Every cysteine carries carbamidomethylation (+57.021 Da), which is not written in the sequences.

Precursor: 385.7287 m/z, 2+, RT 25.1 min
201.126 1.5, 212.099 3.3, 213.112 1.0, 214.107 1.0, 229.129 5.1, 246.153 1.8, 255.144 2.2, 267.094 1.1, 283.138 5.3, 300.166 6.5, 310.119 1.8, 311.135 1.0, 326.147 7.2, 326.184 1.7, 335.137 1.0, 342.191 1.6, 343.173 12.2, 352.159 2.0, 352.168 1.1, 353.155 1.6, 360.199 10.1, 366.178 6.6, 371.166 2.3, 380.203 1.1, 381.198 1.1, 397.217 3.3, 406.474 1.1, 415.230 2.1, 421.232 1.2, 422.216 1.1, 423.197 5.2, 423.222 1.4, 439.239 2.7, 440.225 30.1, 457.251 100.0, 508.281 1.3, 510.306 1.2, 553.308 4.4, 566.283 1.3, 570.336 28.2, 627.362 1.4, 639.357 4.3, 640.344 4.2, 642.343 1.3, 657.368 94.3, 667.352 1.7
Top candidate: ISLPNAR (confidence 99%)
PTMs: none
Chemical formula: C33H59N11O10
Bonds covered: 5 of 6
Protein: ATP-dependent Clp protease proteolytic subunit (clpP, B8GX16)
Residues: 121-127
Species: Caulobacter vibrioides
Observed mass: 769.443 Da
Ion assignments: b2+ = 201.126 | y4++ = 229.129 | y2+ = 246.153 | internal PNA = 283.138 | y3-H2O+ = 342.191 | y3-NH3+ = 343.173 | y3+ = 360.199 | y4-H2O+ = 439.239 | y4-NH3+ = 440.225 | y4+ = 457.251 | b5-NH3+ = 508.281 | y5-NH3+ = 553.308 | y5+ = 570.336 | y6-H2O+ = 639.357 | y6-NH3+ = 640.344 | y6+ = 657.368

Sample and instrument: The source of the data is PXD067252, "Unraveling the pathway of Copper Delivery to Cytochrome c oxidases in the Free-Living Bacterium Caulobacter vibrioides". The biological material was derived from Caulobacter vibrioides NA1000. Sample conditions: strain: NA1000; material: whole cells. The sample was digested using trypsin. MS/MS acquired on timsTOF Pro.